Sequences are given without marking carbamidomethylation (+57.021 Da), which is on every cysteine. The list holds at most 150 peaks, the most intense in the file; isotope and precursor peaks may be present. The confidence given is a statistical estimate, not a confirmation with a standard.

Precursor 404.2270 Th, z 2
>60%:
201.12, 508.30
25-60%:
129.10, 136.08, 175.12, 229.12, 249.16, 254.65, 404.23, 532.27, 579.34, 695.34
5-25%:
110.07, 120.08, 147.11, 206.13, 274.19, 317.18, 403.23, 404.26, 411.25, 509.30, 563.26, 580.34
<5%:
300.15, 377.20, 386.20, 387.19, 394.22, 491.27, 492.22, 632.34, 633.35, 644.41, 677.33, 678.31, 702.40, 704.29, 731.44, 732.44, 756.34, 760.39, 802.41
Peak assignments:
  175.12 y1 +R
  274.19 y2 +V
  411.25 y3 +H
  508.30 y4 +P
  254.65 y4^2
  579.34 y5 +A
  229.12 b2 +DI
  300.15 b3 +A
  394.22 y3-17
  491.27 y4-17
  201.12 a2
  404.23 precursor^2
  110.07 H immonium
  509.30 y4 M+1
  580.34 y5 M+1
Plausible peptides:
  DIAPHVR: 99%
Monoisotopic mass: 806.4399 Da | Precursor mass error: -0.5 ppm | Intensity explained: 61% | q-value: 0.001 | Neutral mass: 806.439 Da | Order not shown by the fragments: D1-I2

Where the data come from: This sample is of Homo sapiens origin. The study asks how cells balance plasma membrane budding and late endosome fusion in extracellular vesicle release, following up a CRISPRa screen that identified MARCKSL1 as a regulator of CD63 surface display. These runs are gel bands from TurboID proximity biotinylation pull-downs used to find MARCKSL1 interaction partners in human cells. Cleavage enzyme: trypsin. Which fragmentation method? HCD.